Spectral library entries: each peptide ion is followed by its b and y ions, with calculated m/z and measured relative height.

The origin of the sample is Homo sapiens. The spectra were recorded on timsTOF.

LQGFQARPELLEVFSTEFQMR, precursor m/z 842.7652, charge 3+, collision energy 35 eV
242.150(34.3%) (b_2)
299.171(42.5%) (b_3)
306.159(37.7%) (y_2)
434.218(80.8%) (y_3)
446.240(63.0%) (b_4)
449.708(67.8%) (y_7++)
523.242(65.1%) (y_8++)
570.812(73.3%) (b_10++)
572.776(47.3%) (y_9++)
574.298(76.7%) (b_5)
581.286(56.2%) (y_4)
627.354(98.6%) (b_11++)
637.298(47.3%) (y_10++)
691.875(97.3%) (b_12++)
710.329(34.3%) (y_5)
741.409(77.4%) (b_13++)
801.437(52.7%) (b_7)
811.377(56.8%) (y_6)
814.943(48.6%) (b_14++)
863.429(69.9%) (y_14++)
898.409(37.7%) (y_7)
941.480(57.5%) (y_15++)
973.505(35.6%) (b_17++)
976.999(39.0%) (y_16++)
1027.532(53.4%) (b_9)
1041.028(100.0%) (y_17++)
1045.477(34.9%) (y_8)
1047.039(58.9%) (b_18++)
1140.616(45.2%) (b_10)
1143.073(57.5%) (y_19++)
1144.546(19.2%) (y_9)
1382.743(61.6%) (b_12)
1386.672(97.3%) (y_11)
1481.811(34.3%) (b_13)

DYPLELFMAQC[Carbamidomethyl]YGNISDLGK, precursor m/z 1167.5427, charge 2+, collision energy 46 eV
317.218(65.7%) (y_3)
432.245(100.0%) (y_4)
489.234(42.8%) (b_4)
519.277(87.9%) (y_5)
618.277(59.0%) (b_5)
632.361(80.7%) (y_6)
731.361(27.7%) (b_6)
746.404(21.1%) (y_7)
803.426(33.7%) (y_8)
878.429(25.3%) (b_7)
966.489(34.9%) (y_9)
1009.470(51.8%) (b_8)
1080.507(34.9%) (b_9)
1126.520(38.5%) (y_10)
1208.566(69.3%) (b_10)
1254.578(42.8%) (y_11)
1325.615(22.9%) (y_12)

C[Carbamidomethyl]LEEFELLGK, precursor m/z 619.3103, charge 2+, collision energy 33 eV
204.134(16.9%) (y_2)
274.122(34.5%) (b_2)
317.218(33.4%) (y_3)
403.165(26.0%) (b_3)
430.302(15.4%) (y_4)
532.207(34.8%) (b_4)
559.345(14.5%) (y_5)
679.276(8.0%) (b_5)
706.413(26.6%) (y_6)
808.318(17.1%) (b_6)
835.456(42.8%) (y_7)
921.402(9.7%) (b_7)
964.499(100.0%) (y_8)
1034.486(6.5%) (b_8)
1077.583(28.1%) (y_9)

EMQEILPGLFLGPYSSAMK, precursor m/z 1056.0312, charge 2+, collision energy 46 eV
389.149(49.5%) (b_3)
436.222(69.6%) (y_4)
518.192(90.7%) (b_4)
631.276(100.0%) (b_5)
744.360(54.6%) (b_6)
783.371(14.4%) (y_7)
840.392(74.2%) (y_8)
841.412(20.6%) (b_7)
898.434(29.9%) (b_8)
953.476(35.1%) (y_9)
1011.518(35.1%) (b_9)
1100.544(32.5%) (y_10)
1158.586(21.7%) (b_10)
1213.629(12.9%) (y_11)
1270.650(46.9%) (y_12)
1271.670(49.5%) (b_11)
1367.703(31.4%) (y_13)
1480.787(31.4%) (y_14)